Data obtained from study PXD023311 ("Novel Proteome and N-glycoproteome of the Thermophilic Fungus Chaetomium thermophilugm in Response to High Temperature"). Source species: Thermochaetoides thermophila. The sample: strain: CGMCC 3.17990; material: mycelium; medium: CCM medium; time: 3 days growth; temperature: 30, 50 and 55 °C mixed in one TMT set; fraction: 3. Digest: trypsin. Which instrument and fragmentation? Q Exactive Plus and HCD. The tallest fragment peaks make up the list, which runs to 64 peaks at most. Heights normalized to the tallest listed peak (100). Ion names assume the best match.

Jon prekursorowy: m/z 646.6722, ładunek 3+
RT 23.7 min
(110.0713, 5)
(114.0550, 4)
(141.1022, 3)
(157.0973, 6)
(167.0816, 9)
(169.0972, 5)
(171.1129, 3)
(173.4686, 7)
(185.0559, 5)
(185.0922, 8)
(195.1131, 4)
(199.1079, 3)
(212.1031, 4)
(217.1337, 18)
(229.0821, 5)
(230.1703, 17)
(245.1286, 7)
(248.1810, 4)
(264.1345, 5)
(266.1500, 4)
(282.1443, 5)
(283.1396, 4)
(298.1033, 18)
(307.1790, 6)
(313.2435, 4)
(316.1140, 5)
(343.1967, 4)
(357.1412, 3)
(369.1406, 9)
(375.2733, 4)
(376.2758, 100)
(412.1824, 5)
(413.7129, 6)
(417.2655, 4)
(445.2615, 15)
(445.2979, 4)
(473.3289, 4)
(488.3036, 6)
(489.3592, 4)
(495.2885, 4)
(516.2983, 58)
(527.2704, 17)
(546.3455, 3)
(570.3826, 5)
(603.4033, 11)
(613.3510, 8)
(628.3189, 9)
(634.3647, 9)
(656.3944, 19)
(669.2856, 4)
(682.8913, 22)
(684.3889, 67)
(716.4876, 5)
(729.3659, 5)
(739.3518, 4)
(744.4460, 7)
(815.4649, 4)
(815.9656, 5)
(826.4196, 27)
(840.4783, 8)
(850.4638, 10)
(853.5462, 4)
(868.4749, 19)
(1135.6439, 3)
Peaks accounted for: y1+ at 376.2758; y2+ at 527.2704; y3+ at 628.3189; y4+ at 729.3659; y5+ at 826.4196; y5++ at 413.7129; b3+ at 445.2615; b4+ at 516.2983; b5+ at 613.3510; b6+ at 684.3889; b8+ at 868.4749; b8-H2O+ at 850.4638; a3+ at 417.2655; a4+ at 488.3036; a6+ at 656.3944; a8+ at 840.4783; int(AP-CO) at 141.1022; int(PS-CO) at 157.0973; int(PS-H2O) at 167.0816; int(AP) at 169.0972; int(PT-CO) at 171.1129; int(PS) at 185.0922; int(PT) at 199.1079; int(PF-CO) at 217.1337; int(PF) at 245.1286; int(PSP-H2O) at 264.1345; int(PAP) at 266.1500; int(PSP) at 282.1443; cleaved tag at 230.1703
Candidate peptides:
* [TMT6plex]-SGAAPAPSPFPTTC[Trioxidation]K[TMT6plex] 90%
PTMs: a TMT 6/10/11-plex tag on the N-terminus, trioxidation on C14 and a TMT 6/10/11-plex tag on K15
Chemical formula: C79[13C]8H138N18[15N]2O27S
Calculated mass: 1936.9970 Da
Error: -1.2 ppm
Share of listed intensity explained: 70%
Source protein: Glucoamylase (CTHT_0002240, G0RZA2)
Organism: Chaetomium thermophilum
Observed mass: 1936.995 Da